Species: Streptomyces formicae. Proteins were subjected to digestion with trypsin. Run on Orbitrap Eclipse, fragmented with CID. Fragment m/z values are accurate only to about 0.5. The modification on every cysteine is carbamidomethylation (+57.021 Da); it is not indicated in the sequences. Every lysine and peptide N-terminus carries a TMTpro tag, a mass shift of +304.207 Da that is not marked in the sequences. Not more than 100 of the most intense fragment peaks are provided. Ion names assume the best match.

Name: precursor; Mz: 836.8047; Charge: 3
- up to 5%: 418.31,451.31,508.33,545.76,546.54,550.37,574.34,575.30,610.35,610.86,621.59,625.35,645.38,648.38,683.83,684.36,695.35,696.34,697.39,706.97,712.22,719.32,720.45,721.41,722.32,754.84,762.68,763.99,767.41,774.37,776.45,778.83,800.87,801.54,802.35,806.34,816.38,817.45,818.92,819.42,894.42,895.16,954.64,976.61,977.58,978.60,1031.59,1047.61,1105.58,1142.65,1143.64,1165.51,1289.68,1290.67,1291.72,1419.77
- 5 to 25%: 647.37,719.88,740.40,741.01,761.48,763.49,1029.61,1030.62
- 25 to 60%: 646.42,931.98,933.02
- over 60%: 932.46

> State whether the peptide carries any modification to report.
Nope.

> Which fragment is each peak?
y8 932.46
y9 1029.61
y10 1142.65
y11 1289.68
y16^2 931.98
b3 646.42
b8^2 610.35
b9^2 684.36
b10^2 740.40
b3 isotope 647.37
y9 isotope 1030.62
y10 isotope 1143.64
y11 isotope 1290.67

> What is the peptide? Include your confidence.
LLDPPLHEFLPDITELSVR
Confidence: 99%
Alternative assignments: none

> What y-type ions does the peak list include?
y8, y9, y10, y11 and y16.

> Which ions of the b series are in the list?
b3, b8, b9 and b10.

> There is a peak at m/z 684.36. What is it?
m/z: 684.36 | Ion: b9^2 | Description: the first 9 residues (LLDPPLHEF), charge 2+